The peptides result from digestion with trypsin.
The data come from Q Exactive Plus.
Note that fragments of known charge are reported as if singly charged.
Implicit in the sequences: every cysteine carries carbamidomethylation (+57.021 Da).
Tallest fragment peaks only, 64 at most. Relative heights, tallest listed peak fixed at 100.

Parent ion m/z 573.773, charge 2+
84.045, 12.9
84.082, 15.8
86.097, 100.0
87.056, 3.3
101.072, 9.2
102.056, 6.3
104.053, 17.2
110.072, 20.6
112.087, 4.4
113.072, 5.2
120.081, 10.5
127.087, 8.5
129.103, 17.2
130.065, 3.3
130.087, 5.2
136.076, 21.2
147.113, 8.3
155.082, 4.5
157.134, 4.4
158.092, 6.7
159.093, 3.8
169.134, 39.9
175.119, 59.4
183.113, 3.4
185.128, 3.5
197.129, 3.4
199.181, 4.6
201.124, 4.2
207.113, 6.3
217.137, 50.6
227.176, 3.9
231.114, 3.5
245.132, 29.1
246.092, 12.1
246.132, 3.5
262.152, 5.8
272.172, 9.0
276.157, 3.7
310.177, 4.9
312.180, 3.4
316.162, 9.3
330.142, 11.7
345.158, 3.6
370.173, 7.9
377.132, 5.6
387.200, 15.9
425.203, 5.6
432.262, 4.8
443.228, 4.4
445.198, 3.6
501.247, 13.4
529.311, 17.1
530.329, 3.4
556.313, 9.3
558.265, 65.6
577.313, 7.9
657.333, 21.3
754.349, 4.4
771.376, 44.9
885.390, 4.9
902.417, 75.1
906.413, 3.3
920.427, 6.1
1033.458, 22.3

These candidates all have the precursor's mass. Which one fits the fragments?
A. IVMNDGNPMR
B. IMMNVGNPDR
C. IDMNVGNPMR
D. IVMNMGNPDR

B
Count of matched b and y ions: 3 for A, 9 for B, 2 for C and 6 for D.

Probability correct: 99%
Annotated peaks:
86.097: L/I immonium
87.056: N immonium
104.053: M immonium
112.087: R-NH3 immonium
158.092: y1-NH3
175.119: y1
217.137: a2
245.132: b2
246.092: int MN
345.158: int MNV
370.173: y3-NH3
377.132: int MMN
387.200: y3
501.247: y4
558.265: y5
657.333: y6
754.349: y7-NH3
771.376: y7
885.390: y8-NH3
902.417: y8
1033.458: y9